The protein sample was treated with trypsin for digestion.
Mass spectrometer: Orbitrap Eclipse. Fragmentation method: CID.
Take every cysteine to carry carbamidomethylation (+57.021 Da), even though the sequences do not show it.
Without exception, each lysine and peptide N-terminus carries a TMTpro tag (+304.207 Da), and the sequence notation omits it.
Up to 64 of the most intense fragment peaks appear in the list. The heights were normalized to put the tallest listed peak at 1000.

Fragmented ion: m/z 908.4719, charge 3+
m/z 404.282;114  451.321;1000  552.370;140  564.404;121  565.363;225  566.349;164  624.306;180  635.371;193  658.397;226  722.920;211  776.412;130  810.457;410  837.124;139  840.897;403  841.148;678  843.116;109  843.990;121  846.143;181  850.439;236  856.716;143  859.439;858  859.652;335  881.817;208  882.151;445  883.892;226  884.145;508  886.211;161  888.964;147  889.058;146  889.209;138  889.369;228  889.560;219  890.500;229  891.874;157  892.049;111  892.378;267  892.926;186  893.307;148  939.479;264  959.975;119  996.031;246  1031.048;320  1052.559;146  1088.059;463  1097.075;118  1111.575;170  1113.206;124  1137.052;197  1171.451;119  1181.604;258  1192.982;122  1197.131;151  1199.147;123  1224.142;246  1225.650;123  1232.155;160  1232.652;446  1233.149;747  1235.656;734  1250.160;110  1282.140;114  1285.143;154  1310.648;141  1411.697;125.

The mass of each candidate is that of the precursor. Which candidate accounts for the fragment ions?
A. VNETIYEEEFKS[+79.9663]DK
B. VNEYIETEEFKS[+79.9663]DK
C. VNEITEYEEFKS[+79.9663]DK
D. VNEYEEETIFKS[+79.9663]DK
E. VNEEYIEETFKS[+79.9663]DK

E = VNEEYIEETFKS[+79.9663]DK.

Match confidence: near certain
Fragment matches: 451.321 [y(1)] | 566.349 [y(2)] | 404.282 [b(1)] | 776.412 [b(4)] | 939.479 [b(5)] | 1052.559 [b(6)] | 1181.604 [b(7)] | 1310.648 [b(8)] | 1411.697 [b(9)] | 996.031 [b(11)^2+] | 1137.052 [b(13)^2+] | 635.371 [y(3)-H3PO4] | 658.397 [y(6)-H3PO4^2+] | 722.920 [y(7)-H3PO4^2+] | 843.990 [y(9)-H3PO4^2+] | 1111.575 [y(13)-H3PO4^2+] | 1088.059 [b(13)-H3PO4^2+]